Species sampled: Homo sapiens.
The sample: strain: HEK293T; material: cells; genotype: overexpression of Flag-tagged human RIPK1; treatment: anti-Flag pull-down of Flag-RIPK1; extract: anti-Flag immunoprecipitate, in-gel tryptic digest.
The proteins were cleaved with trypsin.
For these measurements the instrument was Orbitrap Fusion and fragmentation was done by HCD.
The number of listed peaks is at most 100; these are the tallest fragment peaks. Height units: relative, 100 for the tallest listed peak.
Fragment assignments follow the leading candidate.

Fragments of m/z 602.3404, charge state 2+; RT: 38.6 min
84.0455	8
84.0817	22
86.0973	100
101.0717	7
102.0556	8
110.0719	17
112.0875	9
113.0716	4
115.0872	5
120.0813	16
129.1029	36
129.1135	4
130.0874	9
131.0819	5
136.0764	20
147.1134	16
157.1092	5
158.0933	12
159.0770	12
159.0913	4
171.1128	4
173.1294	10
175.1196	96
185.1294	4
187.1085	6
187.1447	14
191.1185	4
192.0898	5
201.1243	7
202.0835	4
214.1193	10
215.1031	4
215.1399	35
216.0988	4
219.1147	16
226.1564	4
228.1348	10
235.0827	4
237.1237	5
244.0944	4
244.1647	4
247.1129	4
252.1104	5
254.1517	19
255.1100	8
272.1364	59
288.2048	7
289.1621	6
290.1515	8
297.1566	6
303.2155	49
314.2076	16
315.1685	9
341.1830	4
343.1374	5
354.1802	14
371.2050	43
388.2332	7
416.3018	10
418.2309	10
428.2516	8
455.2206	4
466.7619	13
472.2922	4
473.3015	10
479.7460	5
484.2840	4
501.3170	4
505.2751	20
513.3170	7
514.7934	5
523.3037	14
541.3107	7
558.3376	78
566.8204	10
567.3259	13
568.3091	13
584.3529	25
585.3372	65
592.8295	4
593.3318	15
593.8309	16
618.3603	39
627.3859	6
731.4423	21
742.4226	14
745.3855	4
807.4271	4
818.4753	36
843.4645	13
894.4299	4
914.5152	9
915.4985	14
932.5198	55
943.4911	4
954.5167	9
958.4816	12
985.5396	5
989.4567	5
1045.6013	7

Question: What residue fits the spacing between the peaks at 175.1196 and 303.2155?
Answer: Observed difference: 128.0959. Matching residue: lysine (K). Residue mass: 128.0950.

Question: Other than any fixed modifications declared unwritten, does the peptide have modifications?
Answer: No, nothing to report.

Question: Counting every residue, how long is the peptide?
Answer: 11 residues.

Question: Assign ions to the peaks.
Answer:
175.12  y1
303.22  y2
505.28  y4
618.36  y5
731.44  y6
818.48  y7
932.52  y8
466.76  y8²⁺
1045.60  y9
523.30  y9²⁺
566.82  y10²⁺
159.08  b2
157.11  y1-H2O
158.09  y1-NH3
914.52  y8-H2O
915.50  y8-NH3
514.79  y9-NH3²⁺
254.15  b3-H2O
455.22  b5-H2O
568.31  b6-H2O
131.08  a2
244.16  a3
593.33  parent-H2O²⁺
593.83  parent-NH3²⁺
173.13  internal SI-CO
201.12  internal SI
202.08  internal NS
228.13  internal IN
297.16  internal SIN-H2O
314.21  internal SLL
315.17  internal SIN
428.25  internal INSL
84.08  immonium K-NH3
86.10  immonium L/I
112.09  immonium R-NH3
129.11  immonium R
567.33  y10²⁺ isotope

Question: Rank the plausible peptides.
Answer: ASINSLLSDKR [confident]

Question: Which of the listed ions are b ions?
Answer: b2.

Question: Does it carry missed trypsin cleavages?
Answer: After K10; 1 in total.

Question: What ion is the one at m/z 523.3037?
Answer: mz=523.3037; ion=y9²⁺; description=the last 9 residues (INSLLSDKR), charge 2+